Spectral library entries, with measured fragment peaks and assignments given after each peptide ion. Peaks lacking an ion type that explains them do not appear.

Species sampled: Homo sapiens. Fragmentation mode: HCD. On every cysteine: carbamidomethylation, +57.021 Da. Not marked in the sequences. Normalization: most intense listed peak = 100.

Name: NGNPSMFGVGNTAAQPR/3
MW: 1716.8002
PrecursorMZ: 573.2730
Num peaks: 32
101.072 29 immonium Q
104.053 24 immonium M
120.081 73 immonium F
129.102 72 internal GV-CO
157.097 18 internal GV
167.081 14 internal PS-H2O
172.071 72 b2
175.119 53 y1
185.092 22 internal PS
226.119 14 internal QP
255.146 22 y2-NH3
269.088 23 b3-NH3
272.172 61 y2
286.114 48 b3
316.132 19 internal PSM
398.706 14 y8-H2O^2
400.229 33 y3
471.269 100 y4
542.305 92 y5
601.242 14 b6
619.293 17 internal PSMFGV
643.352 42 y6
707.850 17 y14-H2O^2
708.348 20 y14-NH3^2
757.395 27 y7
788.310 16 b8-NH3
796.406 39 y8-H2O
797.392 33 y8-NH3
805.322 9 b8
814.416 77 y8
953.471 15 y10-NH3
970.500 17 y10
Est. probability: 99%